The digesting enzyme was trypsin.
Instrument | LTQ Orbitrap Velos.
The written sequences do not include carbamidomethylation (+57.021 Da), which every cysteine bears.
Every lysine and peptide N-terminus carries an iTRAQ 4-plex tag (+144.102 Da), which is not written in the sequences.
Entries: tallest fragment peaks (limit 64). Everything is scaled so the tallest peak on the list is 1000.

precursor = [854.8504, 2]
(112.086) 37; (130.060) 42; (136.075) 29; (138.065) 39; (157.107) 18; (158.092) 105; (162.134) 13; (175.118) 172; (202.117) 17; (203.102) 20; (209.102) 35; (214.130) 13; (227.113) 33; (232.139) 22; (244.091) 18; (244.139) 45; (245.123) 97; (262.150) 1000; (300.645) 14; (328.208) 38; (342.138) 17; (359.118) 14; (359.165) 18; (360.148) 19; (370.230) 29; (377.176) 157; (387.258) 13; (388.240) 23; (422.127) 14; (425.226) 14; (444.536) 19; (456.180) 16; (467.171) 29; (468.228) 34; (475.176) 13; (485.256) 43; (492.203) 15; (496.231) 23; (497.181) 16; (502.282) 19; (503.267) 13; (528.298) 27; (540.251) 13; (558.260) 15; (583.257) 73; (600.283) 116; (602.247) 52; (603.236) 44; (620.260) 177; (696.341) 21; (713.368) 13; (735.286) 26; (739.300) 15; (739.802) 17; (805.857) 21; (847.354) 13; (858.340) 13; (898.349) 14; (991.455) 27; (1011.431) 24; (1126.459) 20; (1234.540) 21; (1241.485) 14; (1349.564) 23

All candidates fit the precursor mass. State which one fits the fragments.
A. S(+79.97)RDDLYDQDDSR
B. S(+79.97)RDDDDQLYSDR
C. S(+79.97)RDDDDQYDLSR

It's A: S(+79.97)RDDLYDQDDSR. In terms of matched b and y ions, the counts are 10 for A, 6 for B and 5 for C.

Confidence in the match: 99%
Fragment matches: 175.118 (y1) | 262.150 (y2) | 377.176 (y3) | 492.203 (y4) | 620.260 (y5) | 735.286 (y6) | 898.349 (y7) | 1011.431 (y8) | 1126.459 (y9) | 1241.485 (y10) | 157.107 (y1-18) | 158.092 (y1-17) | 244.139 (y2-18) | 245.123 (y2-17) | 359.165 (y3-18) | 360.148 (y3-17) | 475.176 (y4-17) | 602.247 (y5-18) | 603.236 (y5-17) | 370.230 (b2-98) | 485.256 (b3-98) | 600.283 (b4-98) | 713.368 (b5-98) | 991.455 (b7-98) | 496.231 (b7-98^2) | 1234.540 (b9-98) | 1349.564 (b10-98) | 805.857 (precursor-98^2) | 244.091 (internal DQ) | 359.118 (internal DQD) | 112.086 (Imm-R-17) | 136.075 (Imm-Y)